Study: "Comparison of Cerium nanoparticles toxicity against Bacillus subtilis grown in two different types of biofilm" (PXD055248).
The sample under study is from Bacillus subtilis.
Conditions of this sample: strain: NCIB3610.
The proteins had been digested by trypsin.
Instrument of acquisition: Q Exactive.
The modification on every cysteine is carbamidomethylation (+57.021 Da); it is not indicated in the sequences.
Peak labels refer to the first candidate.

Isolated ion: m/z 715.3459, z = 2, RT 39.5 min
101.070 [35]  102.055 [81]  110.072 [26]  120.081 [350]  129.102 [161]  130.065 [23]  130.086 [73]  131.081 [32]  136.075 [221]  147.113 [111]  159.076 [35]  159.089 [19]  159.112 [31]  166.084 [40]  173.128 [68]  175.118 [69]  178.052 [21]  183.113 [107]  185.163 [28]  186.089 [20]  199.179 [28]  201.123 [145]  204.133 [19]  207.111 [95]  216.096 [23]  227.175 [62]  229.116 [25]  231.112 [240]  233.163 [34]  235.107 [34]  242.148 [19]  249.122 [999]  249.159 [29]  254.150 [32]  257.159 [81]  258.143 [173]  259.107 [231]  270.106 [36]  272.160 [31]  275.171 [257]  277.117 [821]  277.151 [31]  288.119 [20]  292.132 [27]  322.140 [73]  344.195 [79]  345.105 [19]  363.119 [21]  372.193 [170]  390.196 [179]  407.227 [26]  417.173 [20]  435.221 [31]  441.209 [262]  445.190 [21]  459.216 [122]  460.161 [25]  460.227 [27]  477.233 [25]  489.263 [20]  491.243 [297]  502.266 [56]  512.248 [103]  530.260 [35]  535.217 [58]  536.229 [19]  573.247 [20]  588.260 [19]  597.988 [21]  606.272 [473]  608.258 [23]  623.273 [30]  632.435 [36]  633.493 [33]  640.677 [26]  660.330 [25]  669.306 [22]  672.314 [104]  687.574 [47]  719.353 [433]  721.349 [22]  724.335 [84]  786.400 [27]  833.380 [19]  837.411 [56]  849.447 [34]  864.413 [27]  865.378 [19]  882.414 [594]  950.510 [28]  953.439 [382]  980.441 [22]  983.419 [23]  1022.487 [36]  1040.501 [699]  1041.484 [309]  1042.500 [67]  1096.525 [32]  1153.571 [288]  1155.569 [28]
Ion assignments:
147.113  y1
275.171  y2
491.243  y4
606.272  y5
719.353  y6
882.414  y7
953.439  y8
1153.571  y10
277.117  b2
390.196  b3
477.233  b4
1040.501  b9
129.102  y1-H2O
130.086  y1-NH3
257.159  y2-H2O
258.143  y2-NH3
588.260  y5-H2O
864.413  y7-H2O
865.378  y7-NH3
259.107  b2-H2O
372.193  b3-H2O
459.216  b4-H2O
530.260  b5-H2O
1022.487  b9-H2O
102.055  a1
249.122  a2
131.081  internal SA-CO
159.076  internal SA
173.128  internal LS-CO
183.113  internal LS-H2O
201.123  internal LS
207.111  internal AY-CO
229.116  internal ID
235.107  internal AY
249.159  internal YI-CO
254.150  internal LSA-H2O
272.160  internal LSA
277.151  internal YI
322.140  internal SAY
435.221  internal LSAY
445.190  internal IDTD
101.070  immonium Q
120.081  immonium F
136.075  immonium Y
Interpretation: EFLSAYIDTDQK [very strong, 99%]
PTMs: none
Formula: C64H96N14O23
Theoretical neutral mass: 1428.6773 Da
Precursor mass error: -0.0 ppm
Intensity explained: 75%
Bond coverage: 10 of 11
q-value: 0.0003